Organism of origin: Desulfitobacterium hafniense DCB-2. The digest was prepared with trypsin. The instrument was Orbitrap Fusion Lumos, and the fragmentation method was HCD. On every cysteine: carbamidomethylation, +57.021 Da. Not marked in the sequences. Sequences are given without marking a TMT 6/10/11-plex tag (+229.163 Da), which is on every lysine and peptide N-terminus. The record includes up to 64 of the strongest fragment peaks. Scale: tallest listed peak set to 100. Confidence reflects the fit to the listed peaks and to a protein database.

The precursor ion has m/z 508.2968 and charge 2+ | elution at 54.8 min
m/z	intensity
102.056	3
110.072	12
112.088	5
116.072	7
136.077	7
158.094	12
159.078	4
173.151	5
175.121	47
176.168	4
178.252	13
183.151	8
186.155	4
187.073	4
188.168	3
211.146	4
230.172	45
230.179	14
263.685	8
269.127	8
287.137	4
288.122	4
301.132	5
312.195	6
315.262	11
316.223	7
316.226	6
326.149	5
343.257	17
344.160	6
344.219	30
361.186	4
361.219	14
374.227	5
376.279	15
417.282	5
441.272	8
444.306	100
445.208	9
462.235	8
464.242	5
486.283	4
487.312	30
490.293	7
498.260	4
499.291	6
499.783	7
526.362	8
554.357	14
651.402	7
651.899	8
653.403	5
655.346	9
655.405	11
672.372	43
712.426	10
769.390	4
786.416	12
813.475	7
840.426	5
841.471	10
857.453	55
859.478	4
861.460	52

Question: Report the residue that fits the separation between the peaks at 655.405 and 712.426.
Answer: The separation is 57.021, consistent with glycine (G) at residue mass 57.021.

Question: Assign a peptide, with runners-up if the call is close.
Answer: NPITGER
Probability: 99%

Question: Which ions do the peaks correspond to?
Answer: 175.121 (y1) | 230.172 (whole tag) | 672.372 (y6) | 344.219 (b1) | 554.357 (b3) | 158.094 (y1-NH3) | 655.405 (b4) | 841.471 (b6) | 712.426 (b5) | 445.208 (y4-NH3) | 655.346 (y6-NH3) | 526.362 (a3) | 441.272 (b2) | 462.235 (y4) | 813.475 (a6) | 316.223 (a1) | 499.783 (precursor-NH3++) | 312.195 (int. PIT) | 344.160 (y3-NH3) | 499.291 (precursor-H2O++) | 112.088 (imm. R-NH3) | 287.137 (y2-NH3) | 361.186 (y3) | 288.122 (int. TGE) | 498.260 (int. PITGE) | 102.056 (imm. E)

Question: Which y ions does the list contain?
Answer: y1, y3, y4 and y6.

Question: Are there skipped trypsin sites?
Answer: None.

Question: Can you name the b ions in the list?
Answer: b1, b2, b3, b4, b5 and b6.

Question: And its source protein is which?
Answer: Adenylosuccinate lyase (Dhaf_1473, B8FP00), residues 270 to 276.